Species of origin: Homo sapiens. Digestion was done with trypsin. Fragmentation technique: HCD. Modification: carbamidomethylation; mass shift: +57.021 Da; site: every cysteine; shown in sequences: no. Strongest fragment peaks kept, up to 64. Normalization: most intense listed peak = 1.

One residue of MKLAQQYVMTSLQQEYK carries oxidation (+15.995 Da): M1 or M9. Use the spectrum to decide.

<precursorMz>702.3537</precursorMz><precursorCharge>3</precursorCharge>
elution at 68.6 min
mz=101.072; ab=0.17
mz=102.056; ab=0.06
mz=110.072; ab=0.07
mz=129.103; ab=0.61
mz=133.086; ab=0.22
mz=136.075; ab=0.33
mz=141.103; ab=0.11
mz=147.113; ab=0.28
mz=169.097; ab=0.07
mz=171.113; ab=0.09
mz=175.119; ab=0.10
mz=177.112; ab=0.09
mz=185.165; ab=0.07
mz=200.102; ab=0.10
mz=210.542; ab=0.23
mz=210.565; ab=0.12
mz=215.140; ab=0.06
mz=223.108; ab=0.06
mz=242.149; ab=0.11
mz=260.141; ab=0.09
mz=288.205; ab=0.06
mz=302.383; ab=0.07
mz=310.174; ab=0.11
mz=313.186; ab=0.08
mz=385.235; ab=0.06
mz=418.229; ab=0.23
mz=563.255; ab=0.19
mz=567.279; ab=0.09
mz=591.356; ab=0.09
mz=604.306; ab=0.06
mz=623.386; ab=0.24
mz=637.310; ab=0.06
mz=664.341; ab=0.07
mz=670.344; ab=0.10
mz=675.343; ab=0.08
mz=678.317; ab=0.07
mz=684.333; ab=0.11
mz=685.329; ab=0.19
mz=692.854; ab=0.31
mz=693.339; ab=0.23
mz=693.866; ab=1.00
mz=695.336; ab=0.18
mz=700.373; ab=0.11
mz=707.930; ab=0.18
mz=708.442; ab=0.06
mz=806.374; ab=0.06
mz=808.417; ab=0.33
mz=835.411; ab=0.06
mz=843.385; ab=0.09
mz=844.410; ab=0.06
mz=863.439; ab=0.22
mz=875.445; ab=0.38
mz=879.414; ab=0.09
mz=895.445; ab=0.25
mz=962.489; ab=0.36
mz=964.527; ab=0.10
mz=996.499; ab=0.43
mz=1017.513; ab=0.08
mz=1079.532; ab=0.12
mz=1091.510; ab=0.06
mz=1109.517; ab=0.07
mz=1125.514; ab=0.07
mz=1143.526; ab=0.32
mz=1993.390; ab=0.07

The fragment evidence, b6 at 700.373, b7 at 863.439 and y9 at 1143.526, agrees with M9 but not with M1. The site of modification is M9; the peptide is MKLAQQYVM[+15.9949]TSLQQEYK.

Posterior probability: 99%
Ions assigned:
101.072: immonium Q
102.056: immonium E
129.103: y1-H2O
136.075: immonium Y
147.113: y1
260.141: b2
310.174: y2
313.186: internal-LAQ
563.255: y9-H2O²⁺
567.279: y4
695.336: y5
700.373: b6
808.417: y6
863.439: b7
895.445: y7
996.499: y8
1079.532: y9-CH4SO
1125.514: y9-H2O
1143.526: y9